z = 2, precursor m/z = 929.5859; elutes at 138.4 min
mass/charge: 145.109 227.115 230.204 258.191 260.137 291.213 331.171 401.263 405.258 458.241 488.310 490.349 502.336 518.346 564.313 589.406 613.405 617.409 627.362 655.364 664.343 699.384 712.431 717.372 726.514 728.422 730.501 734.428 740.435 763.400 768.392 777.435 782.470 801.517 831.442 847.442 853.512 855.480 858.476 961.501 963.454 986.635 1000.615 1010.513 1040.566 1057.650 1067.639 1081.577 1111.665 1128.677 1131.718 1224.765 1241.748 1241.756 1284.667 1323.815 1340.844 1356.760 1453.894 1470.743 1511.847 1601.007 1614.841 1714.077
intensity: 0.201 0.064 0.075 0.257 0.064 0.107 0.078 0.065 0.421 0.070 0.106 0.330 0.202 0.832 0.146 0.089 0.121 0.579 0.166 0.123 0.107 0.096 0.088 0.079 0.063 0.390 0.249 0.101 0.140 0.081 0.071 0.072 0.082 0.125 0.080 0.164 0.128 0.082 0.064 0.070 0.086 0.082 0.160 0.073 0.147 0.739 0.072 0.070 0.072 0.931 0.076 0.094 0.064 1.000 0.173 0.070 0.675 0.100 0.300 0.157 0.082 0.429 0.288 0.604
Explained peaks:
- 502.336: y4
- 728.422: y6 +PE
- 1000.615: y7 +K[+144.1021]
- 1057.650: y8 +G
- 1128.677: y9 +A
- 1241.756: y10 +L
- 1340.844: y11 +V
- 1453.894: y12 +L
- 1601.007: y13 +F
- 258.191: b1 +[+144.1021]-L
- 405.258: b2 +F
- 518.346: b3 +L
- 617.409: b4 +V
- 730.501: b5 +L
- 801.517: b6 +A
- 1111.665: y9-NH3
- 1224.765: y10-NH3
- 1323.815: y11-NH3
- 490.349: a3
- 401.263: int AGK[+144.1021]
- 145.109: intact tag
Call: [+144.1021]-LFLVLAGK[+144.1021]PELITR
Chance of being right: 99%
Elemental formula: C83[13C]6H152N20[15N]2O20 | Calculated monoisotopic mass: 1857.1695 Da | Bonds covered: 9 of 13 | Precursor neutral mass: 1857.157 Da

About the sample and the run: The sample under study is from Acidithiobacillus ferrooxidans ATCC 53993. Experimental condition: strain: ATCC 53993; material: cells; itraq mix: control (114), adapted to 100 mM CdSO4 (115), 60 min shock in 75 mM CdSO4 (116). Proteins were proteolysed with trypsin. What were the spectra measured on? TripleTOF 5600.